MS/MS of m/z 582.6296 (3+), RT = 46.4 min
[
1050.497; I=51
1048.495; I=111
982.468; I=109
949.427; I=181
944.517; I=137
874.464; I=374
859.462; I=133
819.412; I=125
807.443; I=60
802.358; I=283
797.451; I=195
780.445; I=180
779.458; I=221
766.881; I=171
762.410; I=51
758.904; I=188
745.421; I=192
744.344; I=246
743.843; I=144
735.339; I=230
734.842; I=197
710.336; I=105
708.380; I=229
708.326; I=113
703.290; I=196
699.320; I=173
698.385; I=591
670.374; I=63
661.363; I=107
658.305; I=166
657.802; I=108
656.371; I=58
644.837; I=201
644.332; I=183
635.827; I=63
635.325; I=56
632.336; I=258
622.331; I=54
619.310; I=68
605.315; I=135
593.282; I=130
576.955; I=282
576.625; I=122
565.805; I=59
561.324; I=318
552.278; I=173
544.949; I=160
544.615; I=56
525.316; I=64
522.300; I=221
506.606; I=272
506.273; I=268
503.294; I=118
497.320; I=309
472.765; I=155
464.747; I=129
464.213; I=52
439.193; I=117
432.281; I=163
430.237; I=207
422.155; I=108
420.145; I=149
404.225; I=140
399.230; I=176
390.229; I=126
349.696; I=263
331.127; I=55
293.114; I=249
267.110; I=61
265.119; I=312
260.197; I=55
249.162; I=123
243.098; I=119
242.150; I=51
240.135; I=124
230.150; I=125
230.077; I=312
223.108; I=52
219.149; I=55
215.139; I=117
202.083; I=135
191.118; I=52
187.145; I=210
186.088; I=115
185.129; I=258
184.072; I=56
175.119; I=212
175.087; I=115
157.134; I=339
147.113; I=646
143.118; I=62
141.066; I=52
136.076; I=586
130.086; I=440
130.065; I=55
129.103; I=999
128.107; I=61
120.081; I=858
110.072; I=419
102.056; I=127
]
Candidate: NDTKEDVFVHQ[Deamidated]TAIK (confidence 0.99)
Modified residues: deamidation on Q11 | Monoisotopic mass: 1744.8632 Da | Precursor error: +2.2 ppm | Share of listed intensity explained: 62% | Backbone bonds with an ion: 13 of 14 | Neutral mass: 1744.867 Da
Interpreted peaks: immonium E = 102.056 | immonium H = 110.072 | immonium F = 120.081 | y1-18 = 129.103 | y1-17 = 130.086 | y1 = 147.113 | internal-AI-28 = 157.134 | internal-AI = 185.129 | a2 = 202.083 | b2 = 230.077 | internal-TK = 230.150 | y2 = 260.197 | internal-HQ[Deamidated] = 267.110 | b3 = 331.127 | y6^2+ = 349.696 | y7-18^2+ = 390.229 | y7^2+ = 399.230 | y4 = 432.281 | internal-HQ[Deamidated]TA = 439.193 | y8^2+ = 472.765 | y13^3+ = 506.273 | y13^3+ isotope = 506.606 | y9^2+ = 522.300 | y14^3+ = 544.615 | y5 = 561.324 | p-18^3+ = 576.625 | p-17^3+ = 576.955 | b10^2+ = 593.282 | y11-18^2+ = 635.325 | y11-18^2+ isotope = 635.827 | y11^2+ = 644.332 | y11^2+ isotope = 644.837 | b11^2+ = 657.802 | b11^2+ isotope = 658.305 | y6 = 698.385 | b12-18^2+ = 699.320 | b6 = 703.290 | b12^2+ = 708.326 | y12^2+ = 708.380 | b13-18^2+ = 734.842 | b13-18^2+ isotope = 735.339 | b13^2+ = 743.843 | b13^2+ isotope = 744.344 | y13^2+ = 758.904 | y7 = 797.451 | b7 = 802.358 | y8 = 944.517 | b8 = 949.427 | b9 = 1048.495

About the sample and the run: Source species: Homo sapiens. Sample conditions: strain: SH-SY5Y; material: cells; genotype: tetracycline-inducible TrkA expression, induced; treatment: NGF, unstimulated control (SILAC mix); method: Q Exactive, triple SILAC labelling; extract: TrkA interactome pull-down; silac time points: 0, 5, 10 min. enzyme=trypsin. Ion dissociation was performed by HCD.